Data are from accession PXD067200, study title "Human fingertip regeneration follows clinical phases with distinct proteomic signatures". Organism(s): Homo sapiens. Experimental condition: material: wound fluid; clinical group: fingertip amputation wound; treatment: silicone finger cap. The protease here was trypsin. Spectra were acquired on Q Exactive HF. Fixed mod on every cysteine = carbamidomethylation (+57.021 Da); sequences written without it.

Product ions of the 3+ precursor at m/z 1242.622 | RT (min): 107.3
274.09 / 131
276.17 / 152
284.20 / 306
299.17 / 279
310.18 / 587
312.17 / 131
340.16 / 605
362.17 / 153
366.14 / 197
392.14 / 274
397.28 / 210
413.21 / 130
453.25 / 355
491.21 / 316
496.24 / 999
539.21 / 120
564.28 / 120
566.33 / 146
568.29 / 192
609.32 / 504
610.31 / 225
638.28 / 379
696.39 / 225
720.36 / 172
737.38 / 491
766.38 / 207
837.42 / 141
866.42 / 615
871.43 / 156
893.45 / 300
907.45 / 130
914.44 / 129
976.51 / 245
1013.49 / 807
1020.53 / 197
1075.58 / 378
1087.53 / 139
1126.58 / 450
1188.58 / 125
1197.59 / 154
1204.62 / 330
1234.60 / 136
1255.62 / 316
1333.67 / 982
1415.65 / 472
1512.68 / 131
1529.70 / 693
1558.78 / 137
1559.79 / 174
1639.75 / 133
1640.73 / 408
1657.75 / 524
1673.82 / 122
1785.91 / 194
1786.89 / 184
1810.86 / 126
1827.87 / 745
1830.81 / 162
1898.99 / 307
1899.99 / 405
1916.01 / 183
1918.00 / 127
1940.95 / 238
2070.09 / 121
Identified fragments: {"310.18": "y_2", "496.24": "y_4", "609.32": "y_5", "737.38": "y_6", "866.42": "y_7", "1013.49": "y_8", "1126.58": "y_9", "1255.62": "y_10", "1415.65": "y_11", "1529.70": "y_12", "1657.75": "y_13", "1827.87": "y_14", "914.44": "y_14 2+", "1940.95": "y_15", "362.17": "b_3", "491.21": "b_4", "638.28": "b_5", "766.38": "b_6", "976.51": "b_8", "1075.58": "b_9", "1204.62": "b_10", "1333.67": "b_11", "1558.78": "b_13", "1785.91": "b_15", "893.45": "b_15 2+", "1898.99": "b_16", "720.36": "y_6-NH3", "1512.68": "y_12-NH3", "1639.75": "y_13-H2O", "1640.73": "y_13-NH3", "1188.58": "y_19-NH3 2+", "1673.82": "y_27-H2O 2+", "276.17": "internal FK", "284.20": "internal IK(ac)", "299.17": "internal K(ac)Q", "340.16": "internal PQN", "392.14": "internal FDE", "397.28": "internal LIK(ac)", "413.21": "internal K(ac)QN", "453.25": "internal PQNL", "539.21": "internal FDEF", "566.33": "internal PQNLI", "1559.79": "b_13 M+1", "1899.99": "b_16 M+1"}
What it could be:
  VFDEFKPLVEEPQNLIK(ac)QNCELFEQLGEYK - 90%
Modified residues: acetylation on K17
Calculated monoisotopic mass: 3724.8335 Da
Intensity explained: 83%
Cleavages seen: 22 of 29
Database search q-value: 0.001
Protein match: Albumin (ALB, P02768)
Residues: 397-426
Measured neutral mass: 3724.844 Da